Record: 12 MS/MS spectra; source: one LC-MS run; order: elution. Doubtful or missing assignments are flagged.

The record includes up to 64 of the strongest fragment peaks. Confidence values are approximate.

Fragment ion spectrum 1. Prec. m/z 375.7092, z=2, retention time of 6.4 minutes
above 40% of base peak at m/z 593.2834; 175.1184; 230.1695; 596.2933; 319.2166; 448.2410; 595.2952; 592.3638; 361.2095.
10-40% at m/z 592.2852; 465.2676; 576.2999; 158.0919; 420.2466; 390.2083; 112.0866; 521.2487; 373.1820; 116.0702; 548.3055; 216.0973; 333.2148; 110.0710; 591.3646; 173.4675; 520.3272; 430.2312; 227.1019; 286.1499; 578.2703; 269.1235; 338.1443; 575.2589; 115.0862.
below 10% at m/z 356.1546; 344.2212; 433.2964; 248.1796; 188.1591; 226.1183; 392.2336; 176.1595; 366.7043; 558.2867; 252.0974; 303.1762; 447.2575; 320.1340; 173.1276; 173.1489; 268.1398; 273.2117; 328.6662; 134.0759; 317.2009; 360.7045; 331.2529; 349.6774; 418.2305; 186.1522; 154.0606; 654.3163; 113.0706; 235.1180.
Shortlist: no reliable match

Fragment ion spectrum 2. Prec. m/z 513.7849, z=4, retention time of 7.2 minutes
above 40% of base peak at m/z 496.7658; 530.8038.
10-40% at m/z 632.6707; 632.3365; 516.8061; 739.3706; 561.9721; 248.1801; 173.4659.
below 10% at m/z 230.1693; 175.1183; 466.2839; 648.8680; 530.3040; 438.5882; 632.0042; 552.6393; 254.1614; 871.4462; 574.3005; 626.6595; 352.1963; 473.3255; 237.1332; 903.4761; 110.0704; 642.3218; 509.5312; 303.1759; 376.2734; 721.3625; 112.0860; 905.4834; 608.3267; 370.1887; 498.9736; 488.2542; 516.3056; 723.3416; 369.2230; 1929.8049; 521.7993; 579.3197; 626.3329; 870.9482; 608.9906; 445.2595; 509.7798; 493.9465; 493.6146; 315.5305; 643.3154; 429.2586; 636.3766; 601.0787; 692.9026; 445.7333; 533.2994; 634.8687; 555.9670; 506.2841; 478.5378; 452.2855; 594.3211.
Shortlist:
#1 (+229.16)-SQEK(+229.16)EPRPEGSPPR (strong, 95%)
Elemental formula: C82[13C]8H148N24[15N]2O28 | Precursor mass error: -2.9 ppm | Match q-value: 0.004 | Protein: SPIN90/Ldb17 leucine-rich domain-containing protein (CTHT_0048360, G0SAZ7)
Explained peaks: 112.0860 R-17 immonium | 175.1183 y1 | 230.1693 intact tag | 254.1614 y2-18 | 352.1963 y3-17 | 369.2230 y3 | 370.1887 y7^2 | 438.5882 b7^3 | 445.2595 b2 | 466.2839 b4^2 | 488.2542 y9-17^2 | 493.6146 y11^3 | 493.9465 y11^3 iso1 | 496.7658 y9^2 | 509.5312 p-17^4 | 509.7798 p-17^4 iso1 | 521.7993 b5-18^2 | 530.8038 b5^2 | 561.9721 b11^3 | 574.3005 b3 | 594.3211 b12^3 | 642.3218 y6 | 648.8680 b7-17^2 | 721.3625 y7-18 | 739.3706 y7

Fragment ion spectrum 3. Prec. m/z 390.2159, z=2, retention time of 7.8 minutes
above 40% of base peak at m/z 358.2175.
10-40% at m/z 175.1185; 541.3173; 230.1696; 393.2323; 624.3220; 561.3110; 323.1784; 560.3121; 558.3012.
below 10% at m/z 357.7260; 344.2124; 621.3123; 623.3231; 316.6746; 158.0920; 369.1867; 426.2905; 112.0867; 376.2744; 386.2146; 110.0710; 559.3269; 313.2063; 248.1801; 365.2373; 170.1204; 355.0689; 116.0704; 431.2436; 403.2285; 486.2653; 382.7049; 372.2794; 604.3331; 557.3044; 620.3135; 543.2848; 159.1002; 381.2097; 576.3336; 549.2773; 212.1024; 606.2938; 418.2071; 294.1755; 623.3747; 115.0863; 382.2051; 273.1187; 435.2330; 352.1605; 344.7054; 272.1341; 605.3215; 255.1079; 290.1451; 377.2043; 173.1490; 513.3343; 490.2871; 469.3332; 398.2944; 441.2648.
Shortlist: unassigned

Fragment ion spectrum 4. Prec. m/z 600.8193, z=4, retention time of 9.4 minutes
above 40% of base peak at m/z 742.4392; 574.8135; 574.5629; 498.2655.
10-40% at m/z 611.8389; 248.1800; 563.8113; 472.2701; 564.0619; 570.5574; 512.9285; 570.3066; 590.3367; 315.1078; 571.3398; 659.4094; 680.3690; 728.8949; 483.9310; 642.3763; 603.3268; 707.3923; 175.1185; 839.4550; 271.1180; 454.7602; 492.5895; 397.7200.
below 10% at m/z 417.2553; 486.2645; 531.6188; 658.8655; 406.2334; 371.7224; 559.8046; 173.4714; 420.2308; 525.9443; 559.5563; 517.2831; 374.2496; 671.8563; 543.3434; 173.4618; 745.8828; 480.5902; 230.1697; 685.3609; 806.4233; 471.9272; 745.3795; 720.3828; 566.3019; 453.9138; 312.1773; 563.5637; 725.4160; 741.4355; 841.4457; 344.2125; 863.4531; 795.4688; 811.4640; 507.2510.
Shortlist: none found

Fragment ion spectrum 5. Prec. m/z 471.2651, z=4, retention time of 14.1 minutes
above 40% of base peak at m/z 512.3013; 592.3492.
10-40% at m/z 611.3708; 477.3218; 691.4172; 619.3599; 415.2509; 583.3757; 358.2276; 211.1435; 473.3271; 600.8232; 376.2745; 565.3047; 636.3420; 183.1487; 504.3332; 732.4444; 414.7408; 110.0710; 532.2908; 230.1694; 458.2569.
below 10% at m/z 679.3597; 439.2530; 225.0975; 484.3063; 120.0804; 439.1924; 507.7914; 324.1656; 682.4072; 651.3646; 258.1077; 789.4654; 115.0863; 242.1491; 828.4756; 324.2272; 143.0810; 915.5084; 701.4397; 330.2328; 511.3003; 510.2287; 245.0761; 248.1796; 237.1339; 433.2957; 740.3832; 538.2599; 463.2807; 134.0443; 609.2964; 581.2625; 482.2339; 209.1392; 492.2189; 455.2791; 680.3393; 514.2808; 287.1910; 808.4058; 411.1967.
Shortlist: no reliable match

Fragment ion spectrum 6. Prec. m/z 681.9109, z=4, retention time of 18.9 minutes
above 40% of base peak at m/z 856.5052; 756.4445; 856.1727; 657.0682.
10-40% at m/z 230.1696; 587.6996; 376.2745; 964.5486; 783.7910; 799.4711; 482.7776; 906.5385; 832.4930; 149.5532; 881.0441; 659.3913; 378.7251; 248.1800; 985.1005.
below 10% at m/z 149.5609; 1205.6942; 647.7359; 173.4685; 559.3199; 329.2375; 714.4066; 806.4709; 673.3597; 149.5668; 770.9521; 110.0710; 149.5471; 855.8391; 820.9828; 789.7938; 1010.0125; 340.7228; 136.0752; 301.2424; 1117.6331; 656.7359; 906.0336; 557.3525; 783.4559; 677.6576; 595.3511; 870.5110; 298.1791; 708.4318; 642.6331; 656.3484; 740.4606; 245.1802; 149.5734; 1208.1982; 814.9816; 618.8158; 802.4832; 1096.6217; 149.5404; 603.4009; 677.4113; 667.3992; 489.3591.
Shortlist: unidentified

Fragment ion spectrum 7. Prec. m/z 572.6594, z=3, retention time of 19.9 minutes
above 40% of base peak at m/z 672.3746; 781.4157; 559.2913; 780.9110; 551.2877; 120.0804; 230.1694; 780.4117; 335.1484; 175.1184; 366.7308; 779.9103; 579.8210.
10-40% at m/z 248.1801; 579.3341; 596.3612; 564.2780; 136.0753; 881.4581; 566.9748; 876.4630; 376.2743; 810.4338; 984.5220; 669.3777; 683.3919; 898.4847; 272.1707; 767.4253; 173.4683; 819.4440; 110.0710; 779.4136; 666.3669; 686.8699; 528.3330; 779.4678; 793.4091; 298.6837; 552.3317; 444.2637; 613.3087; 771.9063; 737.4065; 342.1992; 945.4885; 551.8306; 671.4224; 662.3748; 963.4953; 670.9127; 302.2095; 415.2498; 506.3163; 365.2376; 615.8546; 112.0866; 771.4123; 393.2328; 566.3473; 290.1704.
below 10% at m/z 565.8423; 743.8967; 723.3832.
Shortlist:
#1 (+229.16)-YLYLSDEAK(+229.16)R (weak, 45%)
#2 something else (weak, 55%)
Explained peaks: 112.0866 R-17 immonium | 136.0753 Y immonium | 175.1184 y1 | 230.1694 intact tag | 302.2095 y3^2 | 365.2376 a1 | 366.7308 y4^2 | 393.2328 b1 | 506.3163 b2 | 662.3748 y9^2 | 669.3777 b3 | 984.5220 b6

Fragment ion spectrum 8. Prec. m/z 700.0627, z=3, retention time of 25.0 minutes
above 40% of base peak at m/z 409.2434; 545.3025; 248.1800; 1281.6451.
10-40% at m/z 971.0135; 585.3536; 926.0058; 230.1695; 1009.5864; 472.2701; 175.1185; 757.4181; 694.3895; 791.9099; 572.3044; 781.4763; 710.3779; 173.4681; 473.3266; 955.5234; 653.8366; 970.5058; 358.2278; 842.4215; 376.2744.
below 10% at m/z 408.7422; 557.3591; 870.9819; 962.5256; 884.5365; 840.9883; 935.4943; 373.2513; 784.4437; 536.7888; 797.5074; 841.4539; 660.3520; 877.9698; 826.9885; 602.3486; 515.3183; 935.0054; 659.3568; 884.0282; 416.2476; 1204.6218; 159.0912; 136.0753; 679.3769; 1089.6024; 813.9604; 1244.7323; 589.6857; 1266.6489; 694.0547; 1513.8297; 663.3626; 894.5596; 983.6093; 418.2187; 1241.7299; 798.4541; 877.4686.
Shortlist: none found

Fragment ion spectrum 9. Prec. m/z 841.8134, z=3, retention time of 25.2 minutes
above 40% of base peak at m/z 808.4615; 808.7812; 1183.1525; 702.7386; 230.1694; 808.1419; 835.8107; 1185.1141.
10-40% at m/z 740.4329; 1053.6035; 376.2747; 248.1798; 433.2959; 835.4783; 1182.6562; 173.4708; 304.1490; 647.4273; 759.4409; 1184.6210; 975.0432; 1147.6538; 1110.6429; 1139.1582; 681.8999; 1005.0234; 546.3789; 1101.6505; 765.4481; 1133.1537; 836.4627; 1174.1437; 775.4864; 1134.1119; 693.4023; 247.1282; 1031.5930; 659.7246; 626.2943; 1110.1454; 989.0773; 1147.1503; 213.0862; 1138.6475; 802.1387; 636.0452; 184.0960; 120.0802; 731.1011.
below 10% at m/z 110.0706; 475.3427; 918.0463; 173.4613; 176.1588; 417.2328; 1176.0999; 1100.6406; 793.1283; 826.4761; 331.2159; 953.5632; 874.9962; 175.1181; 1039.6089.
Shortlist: no confident match

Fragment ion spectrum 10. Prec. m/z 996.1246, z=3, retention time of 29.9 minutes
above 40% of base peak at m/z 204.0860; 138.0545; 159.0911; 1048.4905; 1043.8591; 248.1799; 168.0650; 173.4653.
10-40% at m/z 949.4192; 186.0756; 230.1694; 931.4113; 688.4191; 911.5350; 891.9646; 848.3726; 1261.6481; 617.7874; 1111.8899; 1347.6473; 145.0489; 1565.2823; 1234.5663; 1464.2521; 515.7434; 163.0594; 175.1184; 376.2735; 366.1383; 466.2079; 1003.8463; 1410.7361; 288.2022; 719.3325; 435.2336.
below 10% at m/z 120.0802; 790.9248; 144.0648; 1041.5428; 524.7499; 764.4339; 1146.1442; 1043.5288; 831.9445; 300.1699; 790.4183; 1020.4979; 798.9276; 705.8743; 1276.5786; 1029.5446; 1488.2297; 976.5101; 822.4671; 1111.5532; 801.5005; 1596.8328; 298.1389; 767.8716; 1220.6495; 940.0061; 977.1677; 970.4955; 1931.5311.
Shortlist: unidentified

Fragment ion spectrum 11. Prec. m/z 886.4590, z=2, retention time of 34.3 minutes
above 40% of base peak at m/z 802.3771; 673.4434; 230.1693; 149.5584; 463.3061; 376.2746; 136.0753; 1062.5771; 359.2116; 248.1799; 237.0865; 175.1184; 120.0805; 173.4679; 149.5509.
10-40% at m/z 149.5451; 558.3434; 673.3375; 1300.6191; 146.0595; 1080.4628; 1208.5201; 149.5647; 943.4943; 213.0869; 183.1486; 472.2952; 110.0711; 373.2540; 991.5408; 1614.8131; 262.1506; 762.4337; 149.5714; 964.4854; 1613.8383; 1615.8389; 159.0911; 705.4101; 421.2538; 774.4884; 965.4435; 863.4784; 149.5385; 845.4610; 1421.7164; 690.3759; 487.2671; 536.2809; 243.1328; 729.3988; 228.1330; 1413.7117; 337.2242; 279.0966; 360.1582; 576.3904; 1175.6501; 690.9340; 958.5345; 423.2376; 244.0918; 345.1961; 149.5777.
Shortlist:
#1 (+229.16)-ELPEFLYDDFVR (strong, 85%)
#2 something else (very weak, 15%)
Elemental formula: C81[13C]4H123N16[15N]O24 | Precursor mass error: +0.2 ppm | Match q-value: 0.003 | Protein: Uncharacterized protein (CTHT_0058420, G0SCU1)
Explained peaks: 120.0805 F immonium | 136.0753 Y immonium | 175.1184 y1 | 230.1693 intact tag | 359.2116 b1 | 421.2538 y3 | 472.2952 b2 | 536.2809 y4 | 845.4610 b5 | 958.5345 b6 | 1300.6191 y10 | 1413.7117 y11

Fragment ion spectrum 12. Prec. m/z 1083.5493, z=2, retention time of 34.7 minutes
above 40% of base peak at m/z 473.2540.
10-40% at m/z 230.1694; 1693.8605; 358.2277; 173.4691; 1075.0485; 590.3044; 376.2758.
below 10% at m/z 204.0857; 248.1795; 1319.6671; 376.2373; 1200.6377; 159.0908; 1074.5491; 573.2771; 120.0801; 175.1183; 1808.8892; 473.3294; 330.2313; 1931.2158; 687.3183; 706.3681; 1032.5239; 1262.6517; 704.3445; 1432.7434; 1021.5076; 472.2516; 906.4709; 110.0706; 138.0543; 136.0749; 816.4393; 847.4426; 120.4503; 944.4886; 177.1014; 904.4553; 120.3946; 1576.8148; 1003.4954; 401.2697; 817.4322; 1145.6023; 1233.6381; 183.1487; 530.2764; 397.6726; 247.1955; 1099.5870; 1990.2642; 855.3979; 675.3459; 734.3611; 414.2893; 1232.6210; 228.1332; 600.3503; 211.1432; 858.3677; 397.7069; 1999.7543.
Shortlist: not identified

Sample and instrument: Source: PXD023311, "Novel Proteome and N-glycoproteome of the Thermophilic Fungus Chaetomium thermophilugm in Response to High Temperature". The origin of the sample is Thermochaetoides thermophila. The digestion used trypsin. Acquisition details: instrument Q Exactive Plus, fragmentation HCD.